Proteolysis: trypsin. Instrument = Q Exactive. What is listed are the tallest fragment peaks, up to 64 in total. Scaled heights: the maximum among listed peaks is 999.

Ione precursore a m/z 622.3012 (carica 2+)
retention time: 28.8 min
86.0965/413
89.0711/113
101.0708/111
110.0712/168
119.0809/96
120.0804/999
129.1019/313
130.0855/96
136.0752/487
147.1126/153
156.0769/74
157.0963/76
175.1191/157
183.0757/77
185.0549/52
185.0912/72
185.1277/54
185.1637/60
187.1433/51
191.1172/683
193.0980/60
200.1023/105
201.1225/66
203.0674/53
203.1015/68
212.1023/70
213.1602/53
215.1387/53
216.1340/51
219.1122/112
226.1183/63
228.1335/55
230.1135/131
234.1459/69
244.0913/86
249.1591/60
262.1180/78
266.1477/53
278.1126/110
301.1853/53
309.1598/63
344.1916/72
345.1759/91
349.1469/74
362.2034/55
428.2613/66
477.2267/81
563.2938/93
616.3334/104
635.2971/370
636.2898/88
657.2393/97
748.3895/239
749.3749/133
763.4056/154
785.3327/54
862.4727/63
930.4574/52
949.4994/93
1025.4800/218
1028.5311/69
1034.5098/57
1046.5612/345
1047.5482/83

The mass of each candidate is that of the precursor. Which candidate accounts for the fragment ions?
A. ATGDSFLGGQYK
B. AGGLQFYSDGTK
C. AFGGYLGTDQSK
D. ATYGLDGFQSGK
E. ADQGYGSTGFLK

C, AFGGYLGTDQSK.

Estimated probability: 0.99
Marked peaks: immonium F at 120.0804, a2 at 191.1172, immonium Y at 136.0752, immonium L/I at 86.0965, y6 at 635.2971, y1-18 at 129.1019, y7 at 748.3895, y10 at 1025.4800, y1 at 147.1126, b8-18 at 749.3749, b2 at 219.1122, immonium Q at 101.0708, int(GGY) at 278.1126, y1-17 at 130.0855, y3-17 at 345.1759, int(DQ) at 244.0913, y4 at 477.2267, int(FGG) at 262.1180, y3-18 at 344.1916, y2 at 234.1459, y3 at 362.2034, y2-18 at 216.1340